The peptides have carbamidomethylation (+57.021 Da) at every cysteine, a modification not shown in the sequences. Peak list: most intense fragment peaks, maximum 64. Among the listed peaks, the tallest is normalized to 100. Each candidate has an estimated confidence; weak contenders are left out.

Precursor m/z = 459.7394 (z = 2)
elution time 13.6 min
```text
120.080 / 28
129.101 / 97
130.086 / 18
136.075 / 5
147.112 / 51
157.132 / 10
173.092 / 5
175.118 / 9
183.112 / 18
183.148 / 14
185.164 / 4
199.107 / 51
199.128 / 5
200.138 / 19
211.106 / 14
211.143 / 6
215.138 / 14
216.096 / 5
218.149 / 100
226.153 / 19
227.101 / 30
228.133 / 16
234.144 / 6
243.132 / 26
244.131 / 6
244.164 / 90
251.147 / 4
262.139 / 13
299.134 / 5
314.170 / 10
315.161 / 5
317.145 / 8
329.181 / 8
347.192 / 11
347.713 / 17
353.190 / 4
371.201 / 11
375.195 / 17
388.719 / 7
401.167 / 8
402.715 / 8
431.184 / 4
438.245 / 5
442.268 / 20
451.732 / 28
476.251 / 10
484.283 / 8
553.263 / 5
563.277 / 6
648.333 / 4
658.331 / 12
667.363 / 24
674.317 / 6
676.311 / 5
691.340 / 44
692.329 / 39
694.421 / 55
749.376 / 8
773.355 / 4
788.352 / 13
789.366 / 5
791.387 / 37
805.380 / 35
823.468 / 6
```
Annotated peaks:
y1	147.112
y2	244.164
y4	476.251
y6	691.340
y7	805.380
b2	228.133
b3	315.161
y1-H2O	129.101
y1-NH3	130.086
y2-H2O	226.153
y6-NH3	674.317
y7-NH3	788.352
b2-NH3	211.106
a2	200.138
internal-SQT-H2O	299.134
internal-SQT	317.145
internal-NSQT	431.184
Candidates: {"LNSQTMPK": "very strong"}
Matched intensity: 38%; Bonds covered: 6 of 7; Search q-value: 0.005; Protein: Zygote defective protein 9 (zyg-9, G5EEM5)

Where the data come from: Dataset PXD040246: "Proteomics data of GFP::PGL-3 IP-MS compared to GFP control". The sample was obtained from Caenorhabditis elegans. Immunoprecipitation-mass spectrometry was used to identify protein components of PGL granules in heat-stressed Caenorhabditis elegans embryos. GFP::PGL-3 was pulled down with GFP-Trap beads from extracts of embryos grown at 26 °C and compared with a GFP-only control pull-down. The sample: material: embryos; treatment: heat stress (26 °C); extract: GFP-Trap immunoprecipitation. Proteins were proteolysed with trypsin. MS instrument: Orbitrap Exploris 480 | fragmentation: HCD.